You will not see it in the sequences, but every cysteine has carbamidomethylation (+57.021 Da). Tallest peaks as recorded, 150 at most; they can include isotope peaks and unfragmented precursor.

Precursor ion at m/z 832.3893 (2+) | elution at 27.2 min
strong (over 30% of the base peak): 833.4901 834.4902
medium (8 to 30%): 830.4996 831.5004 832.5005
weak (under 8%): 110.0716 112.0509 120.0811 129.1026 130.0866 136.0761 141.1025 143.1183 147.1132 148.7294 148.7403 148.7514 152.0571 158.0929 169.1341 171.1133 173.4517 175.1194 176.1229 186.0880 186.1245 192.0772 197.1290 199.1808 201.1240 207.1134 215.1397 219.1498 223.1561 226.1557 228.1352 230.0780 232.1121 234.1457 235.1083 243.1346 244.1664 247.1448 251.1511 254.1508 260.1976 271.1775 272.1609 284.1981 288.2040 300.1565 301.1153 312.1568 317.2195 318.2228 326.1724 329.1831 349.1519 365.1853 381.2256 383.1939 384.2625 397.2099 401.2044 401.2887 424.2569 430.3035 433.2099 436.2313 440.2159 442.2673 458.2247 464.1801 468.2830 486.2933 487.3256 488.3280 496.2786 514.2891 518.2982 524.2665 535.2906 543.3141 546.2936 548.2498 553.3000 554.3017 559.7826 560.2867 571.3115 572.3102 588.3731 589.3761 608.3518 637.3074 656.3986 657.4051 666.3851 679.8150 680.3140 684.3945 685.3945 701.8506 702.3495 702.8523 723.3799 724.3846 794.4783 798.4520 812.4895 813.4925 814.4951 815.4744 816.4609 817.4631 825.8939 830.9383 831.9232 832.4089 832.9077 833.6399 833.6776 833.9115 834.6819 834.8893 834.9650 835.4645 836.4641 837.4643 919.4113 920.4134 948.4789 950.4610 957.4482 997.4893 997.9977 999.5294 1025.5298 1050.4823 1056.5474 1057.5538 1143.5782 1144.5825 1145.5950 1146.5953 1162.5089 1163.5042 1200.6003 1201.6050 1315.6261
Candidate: YANDGSGYLDNIHPK - near certain
Formula: C73H106N20O25 | Calculated monoisotopic mass: 1662.7638 Da | Explained intensity: 9% | Precursor neutral mass: 1662.764 Da | Order taken from the database: Y1-A2, Y8-L9, N11-I12
Marked peaks: 110.0716 = immonium H, 129.1026 = y1-H2O, 130.0866 = y1-NH3, 136.0761 = immonium Y, 147.1132 = y1, 207.1134 = a2, 226.1557 = y2-H2O, 235.1083 = b2, 244.1664 = y2, 349.1519 = b3, 381.2256 = y3, 464.1801 = b4, 608.3518 = y5, 723.3799 = y6, 724.3846 = y6 13C, 999.5294 = y8, 1056.5474 = y9, 1057.5538 = y9 13C, 1143.5782 = y10, 1144.5825 = y10 13C, 1200.6003 = y11, 1201.6050 = y11 13C, 1315.6261 = y12

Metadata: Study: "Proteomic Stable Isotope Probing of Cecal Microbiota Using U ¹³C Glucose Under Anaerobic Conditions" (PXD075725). Recorded for this sample: organism: mouse cecal microbiota; treatment: 100% U-13C glucose labelling; medium: deoxygenated M9 medium with 0.3 g/L sodium thioglycolate; setting: anaerobic incubation. Digestion: trypsin. Precursors were fragmented using HCD; instrument: Orbitrap Fusion Lumos.